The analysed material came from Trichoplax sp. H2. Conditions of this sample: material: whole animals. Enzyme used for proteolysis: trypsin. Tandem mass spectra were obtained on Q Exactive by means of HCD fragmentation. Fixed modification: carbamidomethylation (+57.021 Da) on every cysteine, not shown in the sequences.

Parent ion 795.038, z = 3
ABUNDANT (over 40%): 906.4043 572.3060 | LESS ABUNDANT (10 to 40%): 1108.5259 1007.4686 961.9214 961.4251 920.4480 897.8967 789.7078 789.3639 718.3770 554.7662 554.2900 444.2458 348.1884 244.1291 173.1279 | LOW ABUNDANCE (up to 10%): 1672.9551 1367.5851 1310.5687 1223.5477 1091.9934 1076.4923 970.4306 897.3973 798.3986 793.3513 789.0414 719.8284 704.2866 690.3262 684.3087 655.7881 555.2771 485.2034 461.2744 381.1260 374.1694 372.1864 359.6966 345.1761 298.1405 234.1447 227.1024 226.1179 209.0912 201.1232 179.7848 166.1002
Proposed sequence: VTDKQPEFAGSDTSSDQNKNSK - 0.99
Modifications: none
Explained intensity: 91%
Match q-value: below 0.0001
Protein: Methyltransferase domain-containing protein (TRIADDRAFT_61335, B3SAP8)
Location: 84-105
Measured neutral mass: 2382.092 Da
Residues whose order the peaks leave open: V1-T2, D3-K4, P6-E7, S15-D16, N18-K19, S21-K22
Peak assignments: 173.13: a2, 201.12: b2, 209.09: internal-PE-H2O, 226.12: internal-QP, 227.10: internal-PE, 234.14: y2, 244.13: internal-DK, 298.14: b3-H2O, 345.18: internal-TDK, 348.19: y3, 359.70: y6++, 372.19: internal-DKQ, 374.17: internal-PEF, 444.25: b4, 554.29: b5-H2O, 554.77: y10++, 555.28: b5-NH3, 572.31: b5, 655.79: y12++, 684.31: y13++, 718.38: y6, 719.83: y14++, 789.04: p-H2O+++, 789.36: p-NH3+++, 793.35: y15++, 798.40: b7, 897.40: b17++, 897.90: y17-NH3++, 906.40: y17++, 920.45: y8, 961.43: y18-H2O++, 961.92: y18-NH3++, 970.43: y18++, 1007.47: y9, 1091.99: y20++, 1108.53: y10, 1223.55: y11, 1310.57: y12, 1367.59: y13